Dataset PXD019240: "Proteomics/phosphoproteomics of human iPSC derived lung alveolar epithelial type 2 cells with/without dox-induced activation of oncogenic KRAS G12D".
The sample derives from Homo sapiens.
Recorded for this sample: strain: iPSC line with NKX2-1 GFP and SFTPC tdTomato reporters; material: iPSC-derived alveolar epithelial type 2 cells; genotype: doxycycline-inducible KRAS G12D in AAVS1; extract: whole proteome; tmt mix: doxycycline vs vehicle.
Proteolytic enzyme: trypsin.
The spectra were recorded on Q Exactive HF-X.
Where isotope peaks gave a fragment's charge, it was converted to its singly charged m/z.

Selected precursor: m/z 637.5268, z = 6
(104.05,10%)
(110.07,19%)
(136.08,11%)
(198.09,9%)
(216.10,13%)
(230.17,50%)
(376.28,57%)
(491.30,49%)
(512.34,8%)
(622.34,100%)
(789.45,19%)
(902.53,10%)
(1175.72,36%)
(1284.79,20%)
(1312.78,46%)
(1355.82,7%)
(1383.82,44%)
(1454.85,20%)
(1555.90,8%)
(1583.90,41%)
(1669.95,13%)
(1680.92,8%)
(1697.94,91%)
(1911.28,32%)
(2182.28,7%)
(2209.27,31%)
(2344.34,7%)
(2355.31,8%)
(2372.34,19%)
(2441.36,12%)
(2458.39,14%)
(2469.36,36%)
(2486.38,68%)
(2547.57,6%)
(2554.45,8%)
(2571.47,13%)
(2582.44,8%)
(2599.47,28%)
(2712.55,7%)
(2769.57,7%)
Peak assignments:
376.28: y1
491.30: y2
622.34: y3
1175.72: b6
1312.78: b7
1383.82: b8
1454.85: b9
1583.90: b10
1697.94: b11
2209.27: b14
2372.34: b15
2486.38: b16
2599.47: b17
2712.55: b18
2769.57: b19
1680.92: b11-NH3
2355.31: b15-NH3
2469.36: b16-NH3
2582.44: b17-NH3
1284.79: a7
1355.82: a8
1555.90: a10
1669.95: a11
2344.34: a15
2458.39: a16
2571.47: a17
198.09: internal TN-H2O
216.10: internal TN
512.34: internal PGK(+229.16)
789.45: internal PGK(+229.16)YN
902.53: internal PGK(+229.16)YNI
104.05: imm. M
110.07: imm. H
136.08: imm. Y
230.17: intact tag
Assignment: (+229.16)-TTWVTK(+229.16)HAAENPGK(+229.16)YNILGTNTIMDK(+229.16)
Assignment confidence: near certain
Alternative assignments: n/a
Modified residues: a TMT 6/10/11-plex tag on the N-terminus, a TMT 6/10/11-plex tag on K6, a TMT 6/10/11-plex tag on K14 and a TMT 6/10/11-plex tag on K26
Error: +0.2 ppm
Matched intensity: 93%
Bonds covered: 15 of 25
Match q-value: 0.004
Protein match: Heterogeneous nuclear ribonucleoprotein U (HNRNPU, Q00839)
Location: 511-536
Organism: Homo sapiens